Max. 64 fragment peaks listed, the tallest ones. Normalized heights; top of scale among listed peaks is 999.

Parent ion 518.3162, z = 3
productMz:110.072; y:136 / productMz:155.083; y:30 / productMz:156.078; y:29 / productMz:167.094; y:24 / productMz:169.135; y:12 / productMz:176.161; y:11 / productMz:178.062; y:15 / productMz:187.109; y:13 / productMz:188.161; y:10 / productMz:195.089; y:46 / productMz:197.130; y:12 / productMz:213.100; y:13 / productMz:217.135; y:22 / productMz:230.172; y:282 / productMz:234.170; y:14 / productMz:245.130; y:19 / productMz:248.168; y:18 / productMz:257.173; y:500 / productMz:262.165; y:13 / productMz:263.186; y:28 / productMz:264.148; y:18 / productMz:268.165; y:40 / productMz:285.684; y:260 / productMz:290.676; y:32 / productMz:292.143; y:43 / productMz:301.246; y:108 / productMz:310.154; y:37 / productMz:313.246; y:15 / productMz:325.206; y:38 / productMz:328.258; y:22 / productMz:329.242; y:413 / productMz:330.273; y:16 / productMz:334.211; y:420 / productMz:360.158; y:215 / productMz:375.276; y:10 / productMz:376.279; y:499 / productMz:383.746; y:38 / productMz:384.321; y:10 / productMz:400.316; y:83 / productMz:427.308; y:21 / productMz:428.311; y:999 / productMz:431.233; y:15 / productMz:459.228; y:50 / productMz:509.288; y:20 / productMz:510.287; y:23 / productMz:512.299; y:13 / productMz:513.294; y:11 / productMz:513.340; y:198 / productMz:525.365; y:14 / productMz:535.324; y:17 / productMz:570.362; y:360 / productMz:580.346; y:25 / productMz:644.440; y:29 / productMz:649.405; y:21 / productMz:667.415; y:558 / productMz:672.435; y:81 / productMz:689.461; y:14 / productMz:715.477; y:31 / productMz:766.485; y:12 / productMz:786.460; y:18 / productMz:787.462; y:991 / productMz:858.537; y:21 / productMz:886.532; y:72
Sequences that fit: {"(tmt)-VVPFDVPGHK(tmt)": "confident, 99%"}
Formula: C68[13C]8H119N15[15N]2O17
Bonds covered: 9 of 9
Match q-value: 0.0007
Source protein: Orn/Lys/Arg decarboxylase major region (Dhaf_0181, B8FZG6)
Position in protein: 23-32
Organism: Desulfitobacterium hafniense
Neutral mass: 1551.927 Da
Explained peaks: {"376.279": "y_1", "513.340": "y_2", "257.173": "y_2^2", "570.362": "y_3", "285.684": "y_3^2", "667.415": "y_4", "334.211": "y_4^2", "766.485": "y_5", "383.746": "y_5^2", "329.242": "b_1", "428.311": "b_2", "525.365": "b_3", "672.435": "b_4", "787.462": "b_5", "886.532": "b_6", "649.405": "y_4-H2O", "301.246": "a_1", "400.316": "a_2", "644.440": "a_4", "858.537": "a_6", "155.083": "int PG", "167.094": "int GH-CO", "169.135": "int VP-CO", "195.089": "int GH", "197.130": "int VP", "217.135": "int PF-CO", "245.130": "int PF", "292.143": "int PGH", "360.158": "int PFD", "459.228": "int VPFD", "110.072": "H immonium", "230.172": "tag ion"}

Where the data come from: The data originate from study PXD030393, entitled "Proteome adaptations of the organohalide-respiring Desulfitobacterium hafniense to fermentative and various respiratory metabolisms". Sample origin: Desulfitobacterium hafniense DCB-2. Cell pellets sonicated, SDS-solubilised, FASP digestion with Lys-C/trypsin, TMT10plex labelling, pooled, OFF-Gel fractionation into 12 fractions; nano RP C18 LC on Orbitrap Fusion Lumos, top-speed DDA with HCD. For digestion, trypsin was used. The peptide ions were fragmented by HCD; the mass spectrometer was Orbitrap Fusion Lumos.